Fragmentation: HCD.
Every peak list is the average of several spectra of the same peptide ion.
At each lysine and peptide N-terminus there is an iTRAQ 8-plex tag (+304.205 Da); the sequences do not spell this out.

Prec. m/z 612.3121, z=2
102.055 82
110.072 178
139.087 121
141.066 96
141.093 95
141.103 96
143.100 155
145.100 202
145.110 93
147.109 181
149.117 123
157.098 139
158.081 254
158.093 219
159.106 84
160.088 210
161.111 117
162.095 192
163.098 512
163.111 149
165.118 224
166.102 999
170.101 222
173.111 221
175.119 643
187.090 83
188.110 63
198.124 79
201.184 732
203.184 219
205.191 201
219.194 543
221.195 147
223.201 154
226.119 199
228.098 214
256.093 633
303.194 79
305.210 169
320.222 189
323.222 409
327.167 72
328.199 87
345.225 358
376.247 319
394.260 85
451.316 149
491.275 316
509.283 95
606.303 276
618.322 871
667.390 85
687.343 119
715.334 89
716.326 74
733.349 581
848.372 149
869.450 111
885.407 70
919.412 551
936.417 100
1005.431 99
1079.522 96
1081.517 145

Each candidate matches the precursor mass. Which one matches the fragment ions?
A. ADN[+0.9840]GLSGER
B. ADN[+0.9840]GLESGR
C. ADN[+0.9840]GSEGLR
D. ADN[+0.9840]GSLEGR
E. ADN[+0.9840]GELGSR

Answer C: ADN[+0.9840]GSEGLR. The matched b and y ions number 7 for A, 7 for B, 9 for C, 7 for D and 7 for E.

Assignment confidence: confident
Annotated peaks:
- 618.322: y6
- 175.119: y1
- 733.349: y7
- 919.412: b7-NH3
- 345.225: y3
- 376.247: b1
- 491.275: b2
- 606.303: b3
- 158.093: y1-NH3
- 305.210: tag ion
- 848.372: y8
- 936.417: b7
- 715.334: y7-H2O
- 328.199: y3-NH3
- 102.055: immonium E
- 716.326: y7-NH3